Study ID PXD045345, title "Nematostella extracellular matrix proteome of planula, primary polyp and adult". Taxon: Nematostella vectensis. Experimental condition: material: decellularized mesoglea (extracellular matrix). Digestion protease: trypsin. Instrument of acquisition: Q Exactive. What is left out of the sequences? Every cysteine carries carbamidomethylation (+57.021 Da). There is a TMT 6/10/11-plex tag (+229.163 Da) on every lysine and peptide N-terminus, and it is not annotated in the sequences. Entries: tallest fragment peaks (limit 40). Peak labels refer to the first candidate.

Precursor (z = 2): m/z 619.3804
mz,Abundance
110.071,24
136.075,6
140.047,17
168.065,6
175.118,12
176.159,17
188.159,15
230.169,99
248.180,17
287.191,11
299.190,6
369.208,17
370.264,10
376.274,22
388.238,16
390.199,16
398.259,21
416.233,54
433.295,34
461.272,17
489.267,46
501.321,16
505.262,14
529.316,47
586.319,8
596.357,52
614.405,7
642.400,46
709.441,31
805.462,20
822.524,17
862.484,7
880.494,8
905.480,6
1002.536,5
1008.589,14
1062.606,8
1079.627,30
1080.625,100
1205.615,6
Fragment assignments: 376.274 is y1 | 433.295 is y2 | 596.357 is y3 | 709.441 is y4 | 822.524 is y5 | 287.191 is b1 | 416.233 is b2 | 529.316 is b3 | 642.400 is b4 | 805.462 is b5 | 862.484 is b6 | 388.238 is a2 | 501.321 is a3 | 614.405 is a4 | 136.075 is imm Y | 230.169 is tag ion
Sequence: GEIIYGK, 99%
PTMs: only the fixed ones
Calculated monoisotopic mass: 1236.7484 Da
Precursor mass error: -1.7 ppm
Intensity explained: 53%
Bonds covered: 6 of 6
Source protein: Integrin beta (NEMVEDRAFT_v1g80868, A7RGD5)
Position in protein: 520-526
Measured neutral mass: 1236.746 Da